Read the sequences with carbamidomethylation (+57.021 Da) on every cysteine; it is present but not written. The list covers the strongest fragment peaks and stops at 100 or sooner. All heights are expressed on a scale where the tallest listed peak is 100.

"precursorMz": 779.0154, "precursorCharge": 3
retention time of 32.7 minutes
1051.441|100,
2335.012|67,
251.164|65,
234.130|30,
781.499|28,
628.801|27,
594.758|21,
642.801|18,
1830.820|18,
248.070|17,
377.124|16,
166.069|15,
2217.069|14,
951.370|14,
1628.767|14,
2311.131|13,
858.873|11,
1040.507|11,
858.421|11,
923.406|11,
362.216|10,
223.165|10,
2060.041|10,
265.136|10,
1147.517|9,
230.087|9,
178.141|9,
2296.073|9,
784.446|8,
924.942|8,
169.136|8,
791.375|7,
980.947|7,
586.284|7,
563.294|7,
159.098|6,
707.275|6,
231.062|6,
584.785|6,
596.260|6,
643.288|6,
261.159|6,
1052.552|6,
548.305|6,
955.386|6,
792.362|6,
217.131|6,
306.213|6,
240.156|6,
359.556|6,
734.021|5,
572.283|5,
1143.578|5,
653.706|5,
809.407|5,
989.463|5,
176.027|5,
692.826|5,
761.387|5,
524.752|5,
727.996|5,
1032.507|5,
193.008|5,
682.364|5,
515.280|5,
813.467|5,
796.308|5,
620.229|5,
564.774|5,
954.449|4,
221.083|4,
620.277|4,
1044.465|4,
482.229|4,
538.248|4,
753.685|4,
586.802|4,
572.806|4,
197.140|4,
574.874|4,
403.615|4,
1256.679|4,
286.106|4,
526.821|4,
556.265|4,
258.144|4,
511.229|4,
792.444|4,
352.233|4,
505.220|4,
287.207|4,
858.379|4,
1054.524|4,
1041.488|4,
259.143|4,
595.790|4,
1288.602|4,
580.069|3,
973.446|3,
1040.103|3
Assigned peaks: 796.308 y6, 1051.441 y9 +PGT, 594.758 y10++ +H, 692.826 y12++ +PV, 1628.767 y14 +PF, 858.379 y15++ +S, 1830.820 y16 +D, 1044.465 y18++ +EK, 248.070 b2 +SC, 377.124 b3 +E, 505.220 b4 +K, 620.229 b5 +D, 707.275 b6 +S, 951.370 b8 +PF, 1147.517 b10 +PV, 642.801 b11++ +H, 259.143 y2-NH3, 923.406 a8, 2335.012 p
Candidate sequences: {"SCEKDSPFPVHPGTAECCTR": "90%"}
Mods: only the fixed ones; Molecular formula: C95H147N29O34S3; Calculated mass: 2333.9827 Da; Precursor mass error: +17.8 ppm; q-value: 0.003; Taxon: Canis lupus; Order not shown by the fragments: S1-C2, P7-F8, P9-V10, P12-T14, A15-R20

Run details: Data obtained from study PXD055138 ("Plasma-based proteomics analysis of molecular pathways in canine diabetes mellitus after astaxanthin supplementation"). Sample source (organism): Canis lupus familiaris. Cleaved with trypsin.